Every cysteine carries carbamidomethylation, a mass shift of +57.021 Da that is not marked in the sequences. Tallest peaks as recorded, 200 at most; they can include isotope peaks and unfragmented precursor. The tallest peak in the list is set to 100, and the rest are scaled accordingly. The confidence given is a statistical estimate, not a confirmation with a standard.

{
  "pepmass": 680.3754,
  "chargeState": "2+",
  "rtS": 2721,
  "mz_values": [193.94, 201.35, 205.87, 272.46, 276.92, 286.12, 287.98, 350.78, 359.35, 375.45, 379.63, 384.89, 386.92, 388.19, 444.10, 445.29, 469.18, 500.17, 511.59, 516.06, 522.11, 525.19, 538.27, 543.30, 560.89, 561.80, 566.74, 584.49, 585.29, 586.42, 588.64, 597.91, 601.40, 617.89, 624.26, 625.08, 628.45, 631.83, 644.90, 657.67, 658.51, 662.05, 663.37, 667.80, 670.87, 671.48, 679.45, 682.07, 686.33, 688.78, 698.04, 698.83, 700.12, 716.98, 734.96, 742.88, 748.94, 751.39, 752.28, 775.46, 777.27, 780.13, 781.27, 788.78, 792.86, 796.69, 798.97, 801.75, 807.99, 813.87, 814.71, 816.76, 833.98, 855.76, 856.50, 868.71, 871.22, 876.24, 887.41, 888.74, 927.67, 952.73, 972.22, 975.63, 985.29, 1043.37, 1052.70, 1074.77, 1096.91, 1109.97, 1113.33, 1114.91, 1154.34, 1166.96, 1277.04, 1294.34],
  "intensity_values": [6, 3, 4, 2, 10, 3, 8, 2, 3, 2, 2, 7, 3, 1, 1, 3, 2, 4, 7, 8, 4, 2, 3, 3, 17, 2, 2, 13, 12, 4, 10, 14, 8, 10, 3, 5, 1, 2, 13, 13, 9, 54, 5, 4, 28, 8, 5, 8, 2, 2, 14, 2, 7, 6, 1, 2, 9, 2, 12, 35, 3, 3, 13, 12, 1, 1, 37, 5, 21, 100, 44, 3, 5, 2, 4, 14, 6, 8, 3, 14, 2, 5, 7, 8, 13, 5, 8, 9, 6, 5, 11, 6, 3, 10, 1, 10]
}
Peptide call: DGIVSLITGETVR
Estimated probability: 0.90
Modified residues: none
Chemical formula: C58H102N16O21
Theoretical neutral mass: 1358.7405 Da
Mass error: -3.2 ppm
Share of listed intensity explained: 24%
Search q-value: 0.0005
From protein: Pyruvate kinase (C8U37_10753, A0A2T5ILI6)
Residues: 79-91
Species: Trichococcus patagoniensis
Stretches of unproven order: D1-V4, S5-L6, G9-E10, T11-R13
Ions assigned: 384.89 b4, 560.89 y5, 561.80 y5 isotope, 662.05 y6, 671.48 precursor-H2O²⁺, 698.04 b7, 775.46 y7, 781.27 b8-H2O, 798.97 b8, 871.22 y8-NH3, 985.29 b10

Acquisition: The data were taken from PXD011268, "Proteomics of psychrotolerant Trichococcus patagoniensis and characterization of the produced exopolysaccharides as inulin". Sample species: Trichococcus patagoniensis. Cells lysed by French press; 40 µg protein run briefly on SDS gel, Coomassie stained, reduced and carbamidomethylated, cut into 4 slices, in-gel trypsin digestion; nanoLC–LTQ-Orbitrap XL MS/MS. Sample conditions: strain: DSM 18806T; material: cells; treatment: growth at 30 °C; extract: French press lysate, in-gel tryptic digest; fraction: gel slice c. Digest: trypsin. The data were collected using CID fragmentation. Fragment tolerance: 0.5 m/z.